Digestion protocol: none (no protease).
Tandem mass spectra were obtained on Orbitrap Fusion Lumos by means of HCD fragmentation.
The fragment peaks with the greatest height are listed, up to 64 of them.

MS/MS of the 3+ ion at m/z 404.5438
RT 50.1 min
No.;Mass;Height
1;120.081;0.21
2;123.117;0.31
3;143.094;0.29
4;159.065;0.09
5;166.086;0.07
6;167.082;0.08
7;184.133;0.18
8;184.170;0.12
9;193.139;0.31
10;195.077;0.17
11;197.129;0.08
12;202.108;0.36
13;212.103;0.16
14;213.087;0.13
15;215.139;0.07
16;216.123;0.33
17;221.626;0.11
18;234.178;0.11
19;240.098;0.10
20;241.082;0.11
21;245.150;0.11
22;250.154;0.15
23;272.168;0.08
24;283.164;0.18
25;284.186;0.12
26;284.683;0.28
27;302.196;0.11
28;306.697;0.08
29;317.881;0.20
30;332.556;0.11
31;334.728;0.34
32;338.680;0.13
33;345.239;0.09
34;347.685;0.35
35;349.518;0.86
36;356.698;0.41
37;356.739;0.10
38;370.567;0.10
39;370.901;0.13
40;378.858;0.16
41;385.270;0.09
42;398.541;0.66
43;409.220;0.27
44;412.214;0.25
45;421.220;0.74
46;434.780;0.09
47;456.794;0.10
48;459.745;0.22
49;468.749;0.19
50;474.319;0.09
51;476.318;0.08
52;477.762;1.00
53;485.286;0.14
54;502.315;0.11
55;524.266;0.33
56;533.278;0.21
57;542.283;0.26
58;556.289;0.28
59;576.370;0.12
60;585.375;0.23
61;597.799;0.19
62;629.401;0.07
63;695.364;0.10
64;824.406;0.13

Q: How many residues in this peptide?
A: The peptide has 9 residues.

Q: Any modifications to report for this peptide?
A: No, there is none to report.

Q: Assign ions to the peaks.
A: 166.086 y1 +F; 409.220 y3 +SR; 556.289 y4 +F; 356.698 y5^2+ +R; 421.220 y6^2+ +E; 477.762 y7^2+ +L; 542.283 y8^2+ +E; 695.364 y5-17; 824.406 y6-17; 412.214 y6-18^2+; 533.278 y8-18^2+; 240.098 b2-18; 241.082 b2-17; 398.541 parent-18^3+; 120.081 F immonium

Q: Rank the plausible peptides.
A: QELERFSRF 99%